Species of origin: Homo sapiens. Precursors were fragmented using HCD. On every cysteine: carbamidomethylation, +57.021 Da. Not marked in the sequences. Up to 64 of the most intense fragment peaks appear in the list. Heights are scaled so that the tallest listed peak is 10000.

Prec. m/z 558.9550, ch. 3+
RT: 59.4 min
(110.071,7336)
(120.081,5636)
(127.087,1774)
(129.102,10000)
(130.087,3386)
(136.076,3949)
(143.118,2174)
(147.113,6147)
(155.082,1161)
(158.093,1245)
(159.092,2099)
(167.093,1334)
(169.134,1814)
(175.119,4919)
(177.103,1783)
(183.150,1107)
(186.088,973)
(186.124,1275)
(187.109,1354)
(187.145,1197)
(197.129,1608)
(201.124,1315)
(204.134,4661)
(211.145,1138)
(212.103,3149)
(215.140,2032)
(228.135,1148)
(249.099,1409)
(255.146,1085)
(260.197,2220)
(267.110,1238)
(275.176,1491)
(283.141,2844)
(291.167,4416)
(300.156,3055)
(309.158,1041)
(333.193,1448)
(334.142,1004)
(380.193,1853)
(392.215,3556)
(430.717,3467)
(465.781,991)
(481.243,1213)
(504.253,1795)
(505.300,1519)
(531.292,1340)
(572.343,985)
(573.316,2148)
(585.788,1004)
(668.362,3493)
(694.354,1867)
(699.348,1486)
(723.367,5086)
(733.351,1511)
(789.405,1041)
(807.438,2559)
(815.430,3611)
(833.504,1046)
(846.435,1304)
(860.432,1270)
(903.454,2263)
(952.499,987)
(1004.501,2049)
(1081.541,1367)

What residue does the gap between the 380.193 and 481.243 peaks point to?
Difference 101.050, in line with threonine (T) (residue mass 101.048).

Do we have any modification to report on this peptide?
Nope.

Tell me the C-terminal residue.
K (lysine).

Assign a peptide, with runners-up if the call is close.
PPNATLEHFYLTSGK, almost certain, 99%

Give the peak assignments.
147.113 -> y1, 204.134 -> y2, 291.167 -> y3, 392.215 -> y4, 505.300 -> y5, 668.362 -> y6, 815.430 -> y7, 952.499 -> y8, 1081.541 -> y9, 789.405 -> y14 2+, 309.158 -> b3, 380.193 -> b4, 481.243 -> b5, 723.367 -> b7, 860.432 -> b8, 430.717 -> b8 2+, 504.253 -> b9 2+, 585.788 -> b10 2+, 129.102 -> y1-H2O, 130.087 -> y1-NH3, 186.124 -> y2-H2O, 187.109 -> y2-NH3, 177.103 -> b2-H2O, 158.093 -> NA-CO internal, 186.088 -> NA internal, 187.145 -> TL-CO internal, 197.129 -> TL-H2O internal, 212.103 -> PN internal, 215.140 -> TL internal, 249.099 -> EH-H2O internal, 267.110 -> EH internal, 283.141 -> PNA internal, 110.071 -> Imm-H, 120.081 -> Imm-F, 136.076 -> Imm-Y

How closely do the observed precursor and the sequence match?
Calculated m/z 558.9544 implies an error of +1.1 ppm.

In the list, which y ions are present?
y1, y2, y3, y4, y5, y6, y7, y8, y9 and y14.

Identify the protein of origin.
Ceramide synthase 2 (CERS2, Q96G23), residues 79 to 93.

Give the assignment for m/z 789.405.
m/z 789.405 is identified as y14 2+, representing the last 14 residues (PNATLEHFYLTSGK), charge 2+.